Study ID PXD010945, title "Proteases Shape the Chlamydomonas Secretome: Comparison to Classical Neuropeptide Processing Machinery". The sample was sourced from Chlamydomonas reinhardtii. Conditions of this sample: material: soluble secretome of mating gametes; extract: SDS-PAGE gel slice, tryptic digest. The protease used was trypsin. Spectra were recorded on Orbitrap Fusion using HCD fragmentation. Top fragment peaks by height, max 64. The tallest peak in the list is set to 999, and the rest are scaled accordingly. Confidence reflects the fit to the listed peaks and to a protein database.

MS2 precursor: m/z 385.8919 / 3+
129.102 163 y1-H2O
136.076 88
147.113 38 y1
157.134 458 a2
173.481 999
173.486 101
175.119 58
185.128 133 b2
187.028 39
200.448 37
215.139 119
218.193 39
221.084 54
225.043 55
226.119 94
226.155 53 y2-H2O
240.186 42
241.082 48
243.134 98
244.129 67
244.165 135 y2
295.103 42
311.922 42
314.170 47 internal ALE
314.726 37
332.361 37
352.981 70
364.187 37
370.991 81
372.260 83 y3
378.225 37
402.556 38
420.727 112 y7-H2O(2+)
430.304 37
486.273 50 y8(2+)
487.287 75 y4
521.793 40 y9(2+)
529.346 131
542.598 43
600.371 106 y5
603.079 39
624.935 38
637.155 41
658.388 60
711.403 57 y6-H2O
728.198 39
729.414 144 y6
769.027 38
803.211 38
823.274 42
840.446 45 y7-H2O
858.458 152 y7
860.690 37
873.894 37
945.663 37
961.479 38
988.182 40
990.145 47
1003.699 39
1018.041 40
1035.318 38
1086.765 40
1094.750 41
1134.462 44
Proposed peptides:
  LALEELDKPK (99%)
Modified residues: none | Calculated monoisotopic mass: 1154.6547 Da | Explained intensity: 36% | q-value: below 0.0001 | Neutral mass: 1154.654 Da